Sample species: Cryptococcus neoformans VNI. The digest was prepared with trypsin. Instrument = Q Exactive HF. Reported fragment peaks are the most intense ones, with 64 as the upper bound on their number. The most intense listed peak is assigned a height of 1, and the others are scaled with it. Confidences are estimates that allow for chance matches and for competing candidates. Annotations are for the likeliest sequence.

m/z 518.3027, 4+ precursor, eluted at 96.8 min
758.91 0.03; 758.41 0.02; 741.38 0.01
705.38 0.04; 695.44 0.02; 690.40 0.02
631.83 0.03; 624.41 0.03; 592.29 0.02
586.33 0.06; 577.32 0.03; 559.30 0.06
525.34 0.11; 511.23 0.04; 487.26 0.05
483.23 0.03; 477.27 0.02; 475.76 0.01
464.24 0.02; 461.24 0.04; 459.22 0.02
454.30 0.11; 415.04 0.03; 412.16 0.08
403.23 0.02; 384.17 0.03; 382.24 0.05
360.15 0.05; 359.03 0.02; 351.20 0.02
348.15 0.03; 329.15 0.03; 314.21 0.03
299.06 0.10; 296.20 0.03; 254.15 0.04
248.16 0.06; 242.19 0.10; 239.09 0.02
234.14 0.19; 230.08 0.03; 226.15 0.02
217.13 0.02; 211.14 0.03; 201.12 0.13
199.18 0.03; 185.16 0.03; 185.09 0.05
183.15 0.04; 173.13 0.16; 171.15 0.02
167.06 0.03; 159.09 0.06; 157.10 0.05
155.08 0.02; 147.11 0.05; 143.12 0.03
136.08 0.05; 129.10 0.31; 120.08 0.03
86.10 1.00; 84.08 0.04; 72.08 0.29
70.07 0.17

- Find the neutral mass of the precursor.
  Multiplying (m/z − 1.00728) by 4 gives a neutral mass of 2069.182 Da.

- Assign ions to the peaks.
  y1 at 147.11 | y2 at 234.14 | y4 at 477.27 | y5 at 592.29 | y6 at 705.38 | y11++ at 631.83 | y14++ at 758.41 | y16+++ at 586.33 | b2 at 201.12 | b3 at 314.21 | y1-H2O at 129.10 | b3-H2O at 296.20 | a2 at 173.13 | int. PG at 155.08 | int. GV at 157.10 | int. KP at 226.15 | int. IK at 242.19 | int. PGV at 254.15 | int. PGVP at 351.20 | int. PFD at 360.15 | int. KPGV at 382.24 | int. VPFD at 459.22 | int. FDVV at 461.24 | imm P at 70.07 | imm V at 72.08 | imm K-NH3 at 84.08 | imm L/I at 86.10 | imm F at 120.08 | y14++ isotope at 758.91

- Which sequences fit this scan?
  LSLIKPGVPFDVVLDKDSK (near certain, 99%)